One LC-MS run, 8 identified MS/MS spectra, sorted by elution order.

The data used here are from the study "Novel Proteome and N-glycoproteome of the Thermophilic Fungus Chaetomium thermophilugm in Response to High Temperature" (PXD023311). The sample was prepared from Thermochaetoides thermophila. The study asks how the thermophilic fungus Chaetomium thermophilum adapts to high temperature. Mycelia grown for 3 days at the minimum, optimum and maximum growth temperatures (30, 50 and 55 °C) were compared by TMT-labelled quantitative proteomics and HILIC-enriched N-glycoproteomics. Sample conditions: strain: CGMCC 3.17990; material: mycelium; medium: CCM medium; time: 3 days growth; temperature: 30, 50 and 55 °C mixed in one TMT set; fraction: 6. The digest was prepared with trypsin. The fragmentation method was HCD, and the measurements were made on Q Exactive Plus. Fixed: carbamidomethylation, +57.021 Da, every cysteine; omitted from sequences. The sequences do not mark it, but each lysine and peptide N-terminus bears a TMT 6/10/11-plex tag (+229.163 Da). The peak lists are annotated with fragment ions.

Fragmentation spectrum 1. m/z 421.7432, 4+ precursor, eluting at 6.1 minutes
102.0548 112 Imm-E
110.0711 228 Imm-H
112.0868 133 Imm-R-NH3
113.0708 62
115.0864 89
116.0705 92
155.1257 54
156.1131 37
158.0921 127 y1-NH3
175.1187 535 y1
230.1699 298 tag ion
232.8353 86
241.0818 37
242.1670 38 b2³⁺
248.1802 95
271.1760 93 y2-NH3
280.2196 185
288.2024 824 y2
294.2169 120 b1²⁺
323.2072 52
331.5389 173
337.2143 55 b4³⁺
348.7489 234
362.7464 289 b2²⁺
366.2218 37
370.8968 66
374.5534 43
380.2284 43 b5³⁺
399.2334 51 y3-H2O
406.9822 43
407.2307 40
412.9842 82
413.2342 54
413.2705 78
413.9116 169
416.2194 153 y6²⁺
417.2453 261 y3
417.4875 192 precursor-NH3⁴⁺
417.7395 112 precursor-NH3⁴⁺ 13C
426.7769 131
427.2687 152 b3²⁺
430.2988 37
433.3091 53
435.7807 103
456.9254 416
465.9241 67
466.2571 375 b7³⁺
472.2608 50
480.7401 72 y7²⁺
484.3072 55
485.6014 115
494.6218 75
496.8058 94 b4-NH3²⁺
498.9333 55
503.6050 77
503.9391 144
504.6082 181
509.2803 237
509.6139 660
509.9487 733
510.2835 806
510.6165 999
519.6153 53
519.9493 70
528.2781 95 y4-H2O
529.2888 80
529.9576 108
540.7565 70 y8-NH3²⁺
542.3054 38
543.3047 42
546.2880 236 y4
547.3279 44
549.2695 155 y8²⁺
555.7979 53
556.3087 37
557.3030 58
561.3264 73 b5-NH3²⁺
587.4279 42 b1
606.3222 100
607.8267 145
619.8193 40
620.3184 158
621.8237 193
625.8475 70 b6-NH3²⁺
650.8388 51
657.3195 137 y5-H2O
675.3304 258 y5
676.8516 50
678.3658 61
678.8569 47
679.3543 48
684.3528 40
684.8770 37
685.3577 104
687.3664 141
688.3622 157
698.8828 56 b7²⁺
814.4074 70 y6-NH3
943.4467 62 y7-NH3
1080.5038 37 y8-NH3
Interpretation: KHEREEELR
ID confidence: almost certain
Modifications: only the fixed ones
Explained intensity: 40%
Bonds covered: 8 of 8
Residues the ladder does not order: none

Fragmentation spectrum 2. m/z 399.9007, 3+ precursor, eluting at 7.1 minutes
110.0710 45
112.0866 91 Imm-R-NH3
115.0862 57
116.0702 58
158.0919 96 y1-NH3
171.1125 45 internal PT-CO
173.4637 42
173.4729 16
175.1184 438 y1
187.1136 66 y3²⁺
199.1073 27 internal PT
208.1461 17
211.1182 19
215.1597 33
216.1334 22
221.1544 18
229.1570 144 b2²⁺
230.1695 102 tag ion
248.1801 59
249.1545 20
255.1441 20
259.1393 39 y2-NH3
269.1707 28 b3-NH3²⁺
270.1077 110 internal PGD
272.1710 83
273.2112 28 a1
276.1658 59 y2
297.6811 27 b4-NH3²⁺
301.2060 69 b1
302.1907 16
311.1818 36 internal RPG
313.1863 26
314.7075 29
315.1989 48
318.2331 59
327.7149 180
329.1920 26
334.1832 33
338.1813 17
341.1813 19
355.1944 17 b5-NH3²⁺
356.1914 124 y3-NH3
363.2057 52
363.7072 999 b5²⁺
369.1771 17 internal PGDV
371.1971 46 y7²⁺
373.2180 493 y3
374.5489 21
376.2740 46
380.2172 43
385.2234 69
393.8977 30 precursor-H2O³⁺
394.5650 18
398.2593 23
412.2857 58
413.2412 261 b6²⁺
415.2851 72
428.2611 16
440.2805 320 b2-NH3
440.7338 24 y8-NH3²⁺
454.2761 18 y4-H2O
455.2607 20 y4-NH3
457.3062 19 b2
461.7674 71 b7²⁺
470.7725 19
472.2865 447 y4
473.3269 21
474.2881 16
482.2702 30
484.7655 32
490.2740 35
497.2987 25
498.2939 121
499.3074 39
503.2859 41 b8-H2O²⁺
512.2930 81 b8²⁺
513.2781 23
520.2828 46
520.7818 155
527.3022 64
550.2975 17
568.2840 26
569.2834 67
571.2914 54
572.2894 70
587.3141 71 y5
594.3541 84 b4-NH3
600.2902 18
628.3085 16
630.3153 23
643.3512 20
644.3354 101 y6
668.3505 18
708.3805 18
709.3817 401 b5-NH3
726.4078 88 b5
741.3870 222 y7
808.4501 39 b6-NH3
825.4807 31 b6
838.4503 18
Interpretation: ARPGDVPTR
ID confidence: almost certain
Modifications: only the fixed ones
Explained intensity: 70%
Bonds covered: 8 of 8
Residues the ladder does not order: none

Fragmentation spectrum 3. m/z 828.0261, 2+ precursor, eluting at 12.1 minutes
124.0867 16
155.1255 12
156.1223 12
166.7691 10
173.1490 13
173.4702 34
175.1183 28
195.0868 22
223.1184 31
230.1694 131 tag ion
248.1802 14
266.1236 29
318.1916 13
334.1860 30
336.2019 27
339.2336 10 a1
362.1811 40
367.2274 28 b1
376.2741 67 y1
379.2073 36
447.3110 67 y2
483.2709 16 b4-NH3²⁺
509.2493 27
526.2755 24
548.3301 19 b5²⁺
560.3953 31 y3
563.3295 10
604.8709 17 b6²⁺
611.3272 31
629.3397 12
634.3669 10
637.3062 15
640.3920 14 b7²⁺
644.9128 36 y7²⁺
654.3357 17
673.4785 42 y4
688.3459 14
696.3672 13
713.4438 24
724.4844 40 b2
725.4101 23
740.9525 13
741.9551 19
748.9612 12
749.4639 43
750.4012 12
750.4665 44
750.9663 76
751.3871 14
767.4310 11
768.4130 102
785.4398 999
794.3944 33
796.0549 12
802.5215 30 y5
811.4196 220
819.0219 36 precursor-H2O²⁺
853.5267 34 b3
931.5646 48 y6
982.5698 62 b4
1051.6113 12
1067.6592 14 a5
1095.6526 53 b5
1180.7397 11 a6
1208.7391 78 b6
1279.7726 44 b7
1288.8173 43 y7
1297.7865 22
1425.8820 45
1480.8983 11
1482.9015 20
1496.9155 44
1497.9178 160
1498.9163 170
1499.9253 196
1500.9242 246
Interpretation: HKEELIAK
ID confidence: almost certain
Modifications: only the fixed ones
Explained intensity: 24%
Bonds covered: 7 of 7
Residues the ladder does not order: none

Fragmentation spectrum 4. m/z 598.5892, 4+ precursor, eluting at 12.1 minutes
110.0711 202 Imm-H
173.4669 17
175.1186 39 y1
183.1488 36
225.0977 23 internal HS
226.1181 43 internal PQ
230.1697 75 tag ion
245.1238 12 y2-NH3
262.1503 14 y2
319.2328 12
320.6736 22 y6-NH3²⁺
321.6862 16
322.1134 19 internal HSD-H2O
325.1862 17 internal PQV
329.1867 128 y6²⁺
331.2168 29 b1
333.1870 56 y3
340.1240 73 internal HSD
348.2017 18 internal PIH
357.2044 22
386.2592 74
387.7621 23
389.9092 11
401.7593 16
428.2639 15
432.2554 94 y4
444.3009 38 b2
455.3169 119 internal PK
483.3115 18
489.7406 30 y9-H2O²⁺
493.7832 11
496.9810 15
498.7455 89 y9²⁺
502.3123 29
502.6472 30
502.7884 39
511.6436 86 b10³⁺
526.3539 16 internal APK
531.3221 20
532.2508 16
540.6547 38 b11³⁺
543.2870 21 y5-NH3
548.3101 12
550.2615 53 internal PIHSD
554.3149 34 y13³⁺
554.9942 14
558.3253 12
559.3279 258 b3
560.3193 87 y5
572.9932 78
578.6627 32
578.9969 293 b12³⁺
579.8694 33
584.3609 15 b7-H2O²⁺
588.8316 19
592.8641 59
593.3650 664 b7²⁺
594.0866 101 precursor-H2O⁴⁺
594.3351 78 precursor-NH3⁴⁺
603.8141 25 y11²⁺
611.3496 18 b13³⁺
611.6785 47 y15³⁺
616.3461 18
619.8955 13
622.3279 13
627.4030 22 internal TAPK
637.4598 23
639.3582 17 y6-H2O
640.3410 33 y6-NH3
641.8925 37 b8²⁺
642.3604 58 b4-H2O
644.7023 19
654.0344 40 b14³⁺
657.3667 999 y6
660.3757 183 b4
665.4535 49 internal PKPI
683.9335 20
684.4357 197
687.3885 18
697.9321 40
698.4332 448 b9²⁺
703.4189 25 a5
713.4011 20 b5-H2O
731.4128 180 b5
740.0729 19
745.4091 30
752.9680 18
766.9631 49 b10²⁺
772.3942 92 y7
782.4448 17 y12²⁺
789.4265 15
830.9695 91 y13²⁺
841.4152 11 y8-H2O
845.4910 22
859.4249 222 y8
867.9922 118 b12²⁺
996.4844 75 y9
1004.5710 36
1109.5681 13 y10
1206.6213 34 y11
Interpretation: TIDTAPKPIHSDPQVASR
ID confidence: almost certain
Modifications: only the fixed ones
Explained intensity: 83%
Bonds covered: 17 of 17
Residues the ladder does not order: none

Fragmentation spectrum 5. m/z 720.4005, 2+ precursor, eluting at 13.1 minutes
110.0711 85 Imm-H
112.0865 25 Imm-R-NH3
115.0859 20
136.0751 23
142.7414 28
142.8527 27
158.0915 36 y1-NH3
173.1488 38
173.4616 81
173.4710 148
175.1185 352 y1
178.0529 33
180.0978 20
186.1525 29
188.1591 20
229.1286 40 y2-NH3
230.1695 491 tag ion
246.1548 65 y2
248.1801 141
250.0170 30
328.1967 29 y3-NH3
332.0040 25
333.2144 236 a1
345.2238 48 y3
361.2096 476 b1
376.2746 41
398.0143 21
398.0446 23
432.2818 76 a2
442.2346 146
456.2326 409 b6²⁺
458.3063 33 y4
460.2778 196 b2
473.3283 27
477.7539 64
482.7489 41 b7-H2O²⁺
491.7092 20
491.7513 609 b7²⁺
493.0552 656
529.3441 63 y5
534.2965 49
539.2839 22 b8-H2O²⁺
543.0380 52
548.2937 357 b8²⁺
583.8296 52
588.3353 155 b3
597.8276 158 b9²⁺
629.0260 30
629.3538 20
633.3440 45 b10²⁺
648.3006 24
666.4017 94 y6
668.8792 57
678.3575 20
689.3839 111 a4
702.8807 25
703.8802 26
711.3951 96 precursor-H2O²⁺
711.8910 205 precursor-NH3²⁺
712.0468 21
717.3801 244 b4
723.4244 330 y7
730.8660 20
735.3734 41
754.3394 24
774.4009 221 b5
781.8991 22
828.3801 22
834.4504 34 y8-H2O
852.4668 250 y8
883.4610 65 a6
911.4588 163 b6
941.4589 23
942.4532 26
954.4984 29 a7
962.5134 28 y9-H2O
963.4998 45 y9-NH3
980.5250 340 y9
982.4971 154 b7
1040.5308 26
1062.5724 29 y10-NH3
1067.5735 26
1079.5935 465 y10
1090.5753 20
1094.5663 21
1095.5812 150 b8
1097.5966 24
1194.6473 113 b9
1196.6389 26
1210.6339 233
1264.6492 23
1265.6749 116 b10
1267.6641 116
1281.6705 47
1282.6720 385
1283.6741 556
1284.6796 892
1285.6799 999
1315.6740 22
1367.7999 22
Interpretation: MVQEGHALVAR
ID confidence: almost certain
Modifications: only the fixed ones
Explained intensity: 56%
Bonds covered: 10 of 10
Residues the ladder does not order: none

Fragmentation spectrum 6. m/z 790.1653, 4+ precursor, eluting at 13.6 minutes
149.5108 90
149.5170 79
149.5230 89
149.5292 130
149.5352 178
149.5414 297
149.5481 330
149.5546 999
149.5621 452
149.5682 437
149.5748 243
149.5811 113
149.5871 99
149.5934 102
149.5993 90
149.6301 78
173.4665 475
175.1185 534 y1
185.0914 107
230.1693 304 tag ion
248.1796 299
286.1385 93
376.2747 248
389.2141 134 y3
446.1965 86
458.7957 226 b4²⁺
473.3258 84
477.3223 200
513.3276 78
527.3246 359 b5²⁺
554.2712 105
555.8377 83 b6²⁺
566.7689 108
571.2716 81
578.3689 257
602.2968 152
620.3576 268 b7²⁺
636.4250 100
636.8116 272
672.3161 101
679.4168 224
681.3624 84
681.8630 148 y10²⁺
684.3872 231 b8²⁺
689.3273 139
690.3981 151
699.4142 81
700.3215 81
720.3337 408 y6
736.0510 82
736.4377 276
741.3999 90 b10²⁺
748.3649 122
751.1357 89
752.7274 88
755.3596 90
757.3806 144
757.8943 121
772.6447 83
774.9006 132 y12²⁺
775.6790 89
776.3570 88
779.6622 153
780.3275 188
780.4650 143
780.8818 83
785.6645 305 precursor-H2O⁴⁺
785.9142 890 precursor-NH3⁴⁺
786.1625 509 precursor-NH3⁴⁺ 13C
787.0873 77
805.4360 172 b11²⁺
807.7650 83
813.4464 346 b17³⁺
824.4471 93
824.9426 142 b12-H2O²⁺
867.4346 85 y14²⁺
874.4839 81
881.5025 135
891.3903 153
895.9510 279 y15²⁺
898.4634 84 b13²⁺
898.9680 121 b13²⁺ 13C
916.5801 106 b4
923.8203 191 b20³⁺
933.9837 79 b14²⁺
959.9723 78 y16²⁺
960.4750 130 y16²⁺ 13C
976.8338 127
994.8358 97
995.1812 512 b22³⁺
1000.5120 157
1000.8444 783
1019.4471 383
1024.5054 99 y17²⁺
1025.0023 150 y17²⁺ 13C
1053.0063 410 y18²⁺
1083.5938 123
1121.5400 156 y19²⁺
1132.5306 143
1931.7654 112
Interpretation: TKVEHGEQGGQGEAVKDAMEVDR
ID confidence: almost certain
Modifications: only the fixed ones
Explained intensity: 40%
Bonds covered: 13 of 22
Residues the ladder does not order: T1-E4, G12-E13, V15-D17, A18-E20, V21-D22

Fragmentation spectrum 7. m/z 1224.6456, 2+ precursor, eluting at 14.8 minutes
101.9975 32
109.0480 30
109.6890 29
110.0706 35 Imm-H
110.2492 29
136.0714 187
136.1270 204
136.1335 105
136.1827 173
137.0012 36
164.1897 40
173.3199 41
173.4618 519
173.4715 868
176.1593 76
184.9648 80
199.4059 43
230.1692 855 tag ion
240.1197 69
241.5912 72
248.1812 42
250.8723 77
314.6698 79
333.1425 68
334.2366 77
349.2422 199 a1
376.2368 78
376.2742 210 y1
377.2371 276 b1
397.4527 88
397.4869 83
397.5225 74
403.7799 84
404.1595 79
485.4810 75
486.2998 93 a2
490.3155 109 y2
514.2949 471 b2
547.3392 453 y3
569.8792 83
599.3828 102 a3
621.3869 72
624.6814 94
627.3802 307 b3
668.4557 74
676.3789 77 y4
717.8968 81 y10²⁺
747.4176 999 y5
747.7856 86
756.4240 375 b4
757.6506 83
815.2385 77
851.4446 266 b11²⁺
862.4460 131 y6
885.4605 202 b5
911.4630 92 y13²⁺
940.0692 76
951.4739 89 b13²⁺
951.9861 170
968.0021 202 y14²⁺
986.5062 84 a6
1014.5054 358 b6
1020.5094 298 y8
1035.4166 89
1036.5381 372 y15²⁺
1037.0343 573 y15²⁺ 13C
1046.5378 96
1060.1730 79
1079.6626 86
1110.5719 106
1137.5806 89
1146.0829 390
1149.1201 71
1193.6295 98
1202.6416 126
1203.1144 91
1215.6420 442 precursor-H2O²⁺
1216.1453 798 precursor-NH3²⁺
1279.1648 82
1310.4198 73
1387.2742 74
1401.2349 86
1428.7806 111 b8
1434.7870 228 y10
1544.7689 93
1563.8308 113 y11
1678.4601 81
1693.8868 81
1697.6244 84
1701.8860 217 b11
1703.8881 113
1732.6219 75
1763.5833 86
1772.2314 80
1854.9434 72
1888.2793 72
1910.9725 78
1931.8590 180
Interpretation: FHIEEEGKGTDAEGNK
ID confidence: almost certain
Modifications: only the fixed ones
Explained intensity: 57%
Bonds covered: 13 of 15
Residues the ladder does not order: G7-K8, G9-T10

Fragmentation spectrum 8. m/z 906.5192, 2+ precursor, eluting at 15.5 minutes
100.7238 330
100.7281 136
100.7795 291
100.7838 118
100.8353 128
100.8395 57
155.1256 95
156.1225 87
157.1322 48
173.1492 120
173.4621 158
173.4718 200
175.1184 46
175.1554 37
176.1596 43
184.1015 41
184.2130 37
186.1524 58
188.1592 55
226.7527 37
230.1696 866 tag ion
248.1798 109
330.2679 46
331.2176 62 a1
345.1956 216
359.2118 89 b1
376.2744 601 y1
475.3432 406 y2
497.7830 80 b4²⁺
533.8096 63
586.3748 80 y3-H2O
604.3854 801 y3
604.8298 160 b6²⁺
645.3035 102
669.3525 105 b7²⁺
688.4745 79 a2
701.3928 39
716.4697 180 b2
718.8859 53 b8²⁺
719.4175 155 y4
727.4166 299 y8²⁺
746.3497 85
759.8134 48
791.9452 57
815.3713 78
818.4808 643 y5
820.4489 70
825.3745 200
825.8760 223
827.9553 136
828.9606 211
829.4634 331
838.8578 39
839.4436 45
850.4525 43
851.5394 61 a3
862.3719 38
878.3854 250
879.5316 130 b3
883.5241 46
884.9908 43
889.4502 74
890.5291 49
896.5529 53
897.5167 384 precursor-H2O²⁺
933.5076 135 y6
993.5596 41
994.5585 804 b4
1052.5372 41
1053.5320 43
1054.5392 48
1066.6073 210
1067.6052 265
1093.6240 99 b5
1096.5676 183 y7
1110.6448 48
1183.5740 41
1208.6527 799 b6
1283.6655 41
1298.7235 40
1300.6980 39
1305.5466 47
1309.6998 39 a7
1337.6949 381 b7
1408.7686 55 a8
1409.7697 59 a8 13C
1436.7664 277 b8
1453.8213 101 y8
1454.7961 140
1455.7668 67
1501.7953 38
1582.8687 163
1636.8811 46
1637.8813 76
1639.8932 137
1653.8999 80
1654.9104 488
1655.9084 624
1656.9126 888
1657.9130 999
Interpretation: EKYDVDEVK
ID confidence: almost certain
Modifications: only the fixed ones
Explained intensity: 46%
Bonds covered: 8 of 8
Residues the ladder does not order: none